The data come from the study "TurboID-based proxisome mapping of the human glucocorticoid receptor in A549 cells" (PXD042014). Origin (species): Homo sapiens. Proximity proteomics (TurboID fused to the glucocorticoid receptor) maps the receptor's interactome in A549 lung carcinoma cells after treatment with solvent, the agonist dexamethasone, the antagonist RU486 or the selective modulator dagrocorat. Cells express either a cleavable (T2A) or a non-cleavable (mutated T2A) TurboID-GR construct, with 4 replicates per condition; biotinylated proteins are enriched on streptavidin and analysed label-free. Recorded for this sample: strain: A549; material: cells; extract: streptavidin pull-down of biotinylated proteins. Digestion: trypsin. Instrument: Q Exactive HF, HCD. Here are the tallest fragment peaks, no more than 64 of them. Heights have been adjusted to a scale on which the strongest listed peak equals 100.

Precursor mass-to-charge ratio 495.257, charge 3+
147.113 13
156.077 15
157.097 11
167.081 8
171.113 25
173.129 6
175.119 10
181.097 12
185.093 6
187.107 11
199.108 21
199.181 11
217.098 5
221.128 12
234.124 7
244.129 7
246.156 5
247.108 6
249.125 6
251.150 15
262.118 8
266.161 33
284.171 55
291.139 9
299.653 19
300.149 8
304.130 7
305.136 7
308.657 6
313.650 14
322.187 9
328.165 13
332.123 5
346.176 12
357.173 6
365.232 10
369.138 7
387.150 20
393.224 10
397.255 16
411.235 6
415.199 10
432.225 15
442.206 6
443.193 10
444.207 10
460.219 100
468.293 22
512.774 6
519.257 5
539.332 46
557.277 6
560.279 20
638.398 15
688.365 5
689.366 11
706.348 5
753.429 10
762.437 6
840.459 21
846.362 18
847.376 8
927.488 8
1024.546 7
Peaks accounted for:
y1 +K: 147.113
y2 +H: 284.171
y3 +L: 397.255
y4 +A: 468.293
y5 +A: 539.332
y6 +V: 638.398
y7 +D: 753.429
y8 +S: 840.459
y9 +S: 927.488
y10 +P: 1024.546
y10^2+: 512.774
b2 +PT: 199.108
b3 +F: 346.176
b4 +N: 460.219
b5 +P: 557.277
b8 +SSD: 846.362
y2-H2O: 266.161
b2-H2O: 181.097
b3-H2O: 328.165
b4-H2O: 442.206
b4-NH3: 443.193
a2: 171.113
a4: 432.225
int PS-CO: 157.097
int PS-H2O: 167.081
int PS: 185.093
int TF-CO: 221.128
int FN-CO: 234.124
int TF: 249.125
int LH: 251.150
int FN: 262.118
int ALH: 322.187
int PSSD: 387.150
int AALH: 393.224
Peptide: PTFNPSSDVAALHK [99%]
Modified residues: none; Molecular formula: C66H102N18O21; Calculated monoisotopic mass: 1482.7467 Da; Share of listed intensity explained: 70%; Cleavages seen: 12 of 13; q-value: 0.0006; Protein: Annexin A1 (ANXA1, P04083); Protein positions: 40-53; Peptide ends: one end was not made by the enzyme; Residues the ladder does not order: P1-T2